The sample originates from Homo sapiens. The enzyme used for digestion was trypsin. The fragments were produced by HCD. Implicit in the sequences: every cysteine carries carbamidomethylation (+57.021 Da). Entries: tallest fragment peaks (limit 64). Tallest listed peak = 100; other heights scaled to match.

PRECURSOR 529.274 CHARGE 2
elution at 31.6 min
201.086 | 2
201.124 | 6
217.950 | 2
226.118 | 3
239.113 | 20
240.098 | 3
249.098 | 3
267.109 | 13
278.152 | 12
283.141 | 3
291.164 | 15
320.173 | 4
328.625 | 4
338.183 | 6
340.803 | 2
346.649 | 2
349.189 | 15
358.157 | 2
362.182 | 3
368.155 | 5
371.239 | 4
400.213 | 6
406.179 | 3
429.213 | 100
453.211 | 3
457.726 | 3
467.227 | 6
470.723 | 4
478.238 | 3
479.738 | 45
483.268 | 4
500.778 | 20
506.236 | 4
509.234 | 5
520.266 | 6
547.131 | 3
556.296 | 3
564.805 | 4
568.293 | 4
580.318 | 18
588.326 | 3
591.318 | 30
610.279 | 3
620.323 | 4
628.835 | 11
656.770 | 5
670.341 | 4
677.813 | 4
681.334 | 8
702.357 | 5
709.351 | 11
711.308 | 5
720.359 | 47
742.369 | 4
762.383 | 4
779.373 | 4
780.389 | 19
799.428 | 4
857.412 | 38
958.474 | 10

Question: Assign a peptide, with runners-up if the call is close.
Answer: VTHELQ(deam)AMK
Probability: 99%
Other contenders: nothing close

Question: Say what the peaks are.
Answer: y7++ = 429.213 | y6+ = 720.359 | y8++ = 479.738 | y7+ = 857.412 | y5+ = 591.318 | TH internal = 239.113 | b7+ = 780.389 | y3+ = 349.189 | HE internal = 267.109 | y2+ = 278.152 | b6+ = 709.351 | y8+ = 958.474 | precursor-H2O++ = 520.266 | b4+ = 467.227 | b3+ = 338.183 | b2+ = 201.124 | HELQ(deam) internal = 509.234 | y6-H2O+ = 702.357 | THE internal = 368.155 | b3-H2O+ = 320.173 | b7-H2O+ = 762.383 | HE-H2O internal = 249.098 | y4+ = 478.238 | Q(deam)A internal = 201.086

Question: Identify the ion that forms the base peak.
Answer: That's y7++ at m/z 429.213, in other words the last 7 residues (HELQAMK), charge 2+.

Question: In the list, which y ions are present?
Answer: y2, y3, y4, y5, y6, y7 and y8.

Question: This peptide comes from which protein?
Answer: 26S proteasome regulatory subunit 6A (PSMC3, P17980), residues 62 to 70.